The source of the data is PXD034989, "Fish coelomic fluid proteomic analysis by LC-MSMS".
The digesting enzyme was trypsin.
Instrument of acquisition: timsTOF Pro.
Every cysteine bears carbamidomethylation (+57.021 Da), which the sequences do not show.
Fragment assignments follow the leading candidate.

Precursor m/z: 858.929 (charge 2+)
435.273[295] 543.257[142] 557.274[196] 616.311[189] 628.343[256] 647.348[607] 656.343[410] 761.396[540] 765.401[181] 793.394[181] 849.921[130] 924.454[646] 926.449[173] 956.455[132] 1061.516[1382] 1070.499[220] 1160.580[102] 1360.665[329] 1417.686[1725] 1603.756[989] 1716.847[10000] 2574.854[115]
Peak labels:
435.273	y3
557.274	b5
616.311	y10^2
628.343	a6
647.348	y5
656.343	b6
761.396	y6
765.401	a7
793.394	b7
849.921	prec-H2O^2
924.454	y7
956.455	b8
1061.516	y8
1070.499	b9
1160.580	y9
1360.665	y11
1417.686	y12
1603.756	y13
1716.847	prec
Peptide call: LWGEAVHYNPDFIR
Confidence: 99%
Formula: C81H113N21O21
Intensity explained: 98%
Backbone bonds with an ion: 10 of 13
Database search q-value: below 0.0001
Measured neutral mass: 1715.843 Da